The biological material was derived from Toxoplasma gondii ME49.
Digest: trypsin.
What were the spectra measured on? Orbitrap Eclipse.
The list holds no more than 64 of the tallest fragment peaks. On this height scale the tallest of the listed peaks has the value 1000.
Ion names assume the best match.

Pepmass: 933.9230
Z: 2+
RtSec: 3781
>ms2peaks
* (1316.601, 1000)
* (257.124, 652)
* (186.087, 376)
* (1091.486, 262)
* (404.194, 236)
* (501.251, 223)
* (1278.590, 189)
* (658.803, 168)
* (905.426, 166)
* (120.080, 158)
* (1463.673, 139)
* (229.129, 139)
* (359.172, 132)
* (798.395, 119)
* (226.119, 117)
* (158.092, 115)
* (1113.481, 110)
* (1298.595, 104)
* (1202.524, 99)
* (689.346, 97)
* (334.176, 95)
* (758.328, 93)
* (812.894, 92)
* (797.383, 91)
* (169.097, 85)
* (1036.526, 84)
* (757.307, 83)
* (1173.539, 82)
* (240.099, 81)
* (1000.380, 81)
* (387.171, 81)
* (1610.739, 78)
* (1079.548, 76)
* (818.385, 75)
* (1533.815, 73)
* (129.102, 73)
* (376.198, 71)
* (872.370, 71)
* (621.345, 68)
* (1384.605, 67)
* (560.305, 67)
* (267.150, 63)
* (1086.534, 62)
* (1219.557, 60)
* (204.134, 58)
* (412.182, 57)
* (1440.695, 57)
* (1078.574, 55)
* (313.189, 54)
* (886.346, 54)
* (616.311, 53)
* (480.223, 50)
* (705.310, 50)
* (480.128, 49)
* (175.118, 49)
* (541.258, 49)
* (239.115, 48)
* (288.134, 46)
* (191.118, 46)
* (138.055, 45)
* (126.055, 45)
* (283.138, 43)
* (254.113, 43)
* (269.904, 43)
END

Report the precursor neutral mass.
Take the m/z, subtract 1.00728, multiply what remains by 2, and you get 1865.831 Da.

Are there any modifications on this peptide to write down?
Negative.

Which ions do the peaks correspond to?
204.134 y2+, 560.305 y5+, 689.346 y6+, 818.385 y7+, 905.426 y8+, 1091.486 y10+, 1219.557 y11+, 1316.601 y12+, 658.803 y12++, 1463.673 y13+, 1610.739 y14+, 186.087 b2+, 257.124 b3+, 404.194 b4+, 129.102 y1-H2O+, 1202.524 y11-NH3+, 1298.595 y12-H2O+, 239.115 b3-H2O+, 240.099 b3-NH3+, 387.171 b4-NH3+, 158.092 a2+, 229.129 a3+, 376.198 a4+, 226.119 internal-PQ, 283.138 internal-PQG, 412.182 internal-PQGE, 120.080 imm(F)

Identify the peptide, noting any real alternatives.
  NAAFFPQGESEEENLGK (prob. 0.90)

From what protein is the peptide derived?
FAD binding domain-containing protein (TGME49_232540, A0A125YYB3), residues 679 to 695.

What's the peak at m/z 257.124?
Ion b3+ is the peak at m/z 257.124: the first 3 residues (NAA), charge 1+.